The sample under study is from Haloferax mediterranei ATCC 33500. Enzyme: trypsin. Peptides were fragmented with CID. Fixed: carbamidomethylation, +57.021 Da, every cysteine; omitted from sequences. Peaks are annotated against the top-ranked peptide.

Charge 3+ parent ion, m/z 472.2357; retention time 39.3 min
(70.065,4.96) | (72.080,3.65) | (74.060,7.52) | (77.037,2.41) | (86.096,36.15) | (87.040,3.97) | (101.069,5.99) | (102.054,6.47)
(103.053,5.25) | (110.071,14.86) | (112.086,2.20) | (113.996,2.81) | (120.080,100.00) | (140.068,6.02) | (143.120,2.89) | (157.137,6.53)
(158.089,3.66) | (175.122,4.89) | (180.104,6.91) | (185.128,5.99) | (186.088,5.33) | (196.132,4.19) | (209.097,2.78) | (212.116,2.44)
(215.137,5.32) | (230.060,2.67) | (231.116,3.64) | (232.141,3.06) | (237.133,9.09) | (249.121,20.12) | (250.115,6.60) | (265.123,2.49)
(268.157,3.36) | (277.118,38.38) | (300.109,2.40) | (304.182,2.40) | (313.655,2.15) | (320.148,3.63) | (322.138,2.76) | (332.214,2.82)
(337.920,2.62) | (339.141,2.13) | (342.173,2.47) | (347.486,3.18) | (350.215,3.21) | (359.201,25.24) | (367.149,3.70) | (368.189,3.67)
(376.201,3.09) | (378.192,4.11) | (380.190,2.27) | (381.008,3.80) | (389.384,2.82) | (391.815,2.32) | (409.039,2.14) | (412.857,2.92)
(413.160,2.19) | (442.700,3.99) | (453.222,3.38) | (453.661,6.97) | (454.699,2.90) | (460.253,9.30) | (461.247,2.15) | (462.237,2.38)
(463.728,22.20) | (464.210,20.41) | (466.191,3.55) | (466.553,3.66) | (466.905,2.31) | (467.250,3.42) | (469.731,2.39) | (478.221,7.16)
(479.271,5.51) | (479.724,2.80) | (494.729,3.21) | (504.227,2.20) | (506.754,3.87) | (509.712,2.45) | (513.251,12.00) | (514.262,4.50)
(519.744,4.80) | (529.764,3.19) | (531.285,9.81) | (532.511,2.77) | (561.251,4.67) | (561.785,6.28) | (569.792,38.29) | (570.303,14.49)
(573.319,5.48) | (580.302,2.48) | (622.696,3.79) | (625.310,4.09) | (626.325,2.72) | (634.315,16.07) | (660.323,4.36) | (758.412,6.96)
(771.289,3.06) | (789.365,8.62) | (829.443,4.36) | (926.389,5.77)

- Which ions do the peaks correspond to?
  359.201 (y3), 180.104 (y3²⁺), 460.253 (y4), 531.285 (y5), 660.323 (y6), 789.365 (y7), 513.251 (y9²⁺), 569.792 (y10²⁺), 634.315 (y11²⁺), 277.118 (b2), 626.325 (b5), 378.192 (b6²⁺), 442.700 (b7²⁺), 478.221 (b8²⁺), 158.089 (y1-NH3), 342.173 (y3-NH3), 514.262 (y5-NH3), 625.310 (y11-H2O²⁺), 519.744 (b9-H2O²⁺), 249.121 (a2), 466.553 (p-NH3³⁺), 237.133 (int VH), 350.215 (int IVH), 70.065 (imm. P), 72.080 (imm. V), 74.060 (imm. T), 86.096 (imm. L/I), 102.054 (imm. E), 110.071 (imm. H), 112.086 (imm. R-NH3), 120.080 (imm. F)

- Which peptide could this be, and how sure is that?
  - FEIVHEEATPSR	99%

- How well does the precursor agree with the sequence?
  theoretical_mz=472.2369; error=-2.5 ppm.

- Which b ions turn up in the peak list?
  b2, b5, b6, b7 and b8.

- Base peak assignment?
  mz=120.080; ion=imm. F; description=the immonium ion of phenylalanine

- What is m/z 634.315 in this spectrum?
  Peak m/z 634.315 -> y11²⁺: the last 11 residues (EIVHEEATPSR), charge 2+.